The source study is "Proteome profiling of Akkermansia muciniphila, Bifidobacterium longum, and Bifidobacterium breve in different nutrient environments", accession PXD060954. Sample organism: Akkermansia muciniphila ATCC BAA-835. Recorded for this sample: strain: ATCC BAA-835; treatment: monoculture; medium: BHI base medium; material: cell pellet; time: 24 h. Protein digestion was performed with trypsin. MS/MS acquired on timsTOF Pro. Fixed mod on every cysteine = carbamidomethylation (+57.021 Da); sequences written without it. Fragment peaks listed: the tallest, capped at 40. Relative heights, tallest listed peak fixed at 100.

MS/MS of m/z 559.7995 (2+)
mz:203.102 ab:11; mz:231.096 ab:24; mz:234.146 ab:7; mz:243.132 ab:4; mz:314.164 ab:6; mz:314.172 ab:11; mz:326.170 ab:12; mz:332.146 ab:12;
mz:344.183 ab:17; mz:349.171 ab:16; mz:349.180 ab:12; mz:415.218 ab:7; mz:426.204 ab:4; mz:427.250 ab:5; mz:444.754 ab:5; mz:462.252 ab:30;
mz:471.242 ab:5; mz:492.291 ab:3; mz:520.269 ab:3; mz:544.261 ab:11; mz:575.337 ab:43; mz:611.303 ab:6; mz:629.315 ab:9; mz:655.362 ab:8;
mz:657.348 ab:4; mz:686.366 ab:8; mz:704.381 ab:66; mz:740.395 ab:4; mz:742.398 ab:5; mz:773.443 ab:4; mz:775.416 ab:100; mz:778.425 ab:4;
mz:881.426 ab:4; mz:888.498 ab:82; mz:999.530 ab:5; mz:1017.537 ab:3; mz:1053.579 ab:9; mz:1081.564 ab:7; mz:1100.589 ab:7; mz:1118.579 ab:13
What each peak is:
  203.102 a2
  231.096 b2
  234.146 y2
  243.132 int(EL)
  314.172 int(ELA)
  326.170 b3-H2O
  332.146 y3-NH3
  344.183 b3
  349.171 y3
  415.218 b4
  444.754 y8(2+)
  462.252 y4
  471.242 int(ELID)
  544.261 b5
  575.337 y5
  657.348 b6
  686.366 y6-H2O
  704.381 y6
  775.416 y7
  888.498 y8
  999.530 y9-H2O
  1017.537 y9
Shortlist:
* TELAELIDSK (almost certain, 99%)
PTMs: none; Elemental formula: C48H83N11O19; Calculated mass: 1117.5867 Da; Backbone bonds with an ion: 8 of 9; Protein match: 30S ribosomal protein S1 (Amuc_0247, B2UME1); Neutral mass: 1117.584 Da; Peptide ends: one end was not made by the enzyme